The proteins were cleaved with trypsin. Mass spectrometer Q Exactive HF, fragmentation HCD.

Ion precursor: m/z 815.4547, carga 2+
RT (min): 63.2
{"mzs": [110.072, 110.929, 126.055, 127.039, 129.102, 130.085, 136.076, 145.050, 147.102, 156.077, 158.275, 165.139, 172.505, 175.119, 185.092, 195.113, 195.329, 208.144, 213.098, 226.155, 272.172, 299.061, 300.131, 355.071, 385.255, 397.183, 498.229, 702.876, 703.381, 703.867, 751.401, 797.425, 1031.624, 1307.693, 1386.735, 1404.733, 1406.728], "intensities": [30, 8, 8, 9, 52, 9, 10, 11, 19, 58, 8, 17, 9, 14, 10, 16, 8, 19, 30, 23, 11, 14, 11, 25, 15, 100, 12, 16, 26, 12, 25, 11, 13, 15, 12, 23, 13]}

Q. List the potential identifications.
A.
1. KPPPVTALQVTTPSGH 99%

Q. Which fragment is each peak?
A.
immonium H 110.072
y1 156.077
int PS 185.092
int PP 195.113
b2-H2O 208.144
y2 213.098
b2 226.155
y3 300.131
y4 397.183
y5 498.229
y14++ 702.876
y14++ isotope 703.381
y15++ 751.401
b10 1031.624
y13 1307.693
y14-H2O 1386.735

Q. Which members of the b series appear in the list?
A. b2 and b10.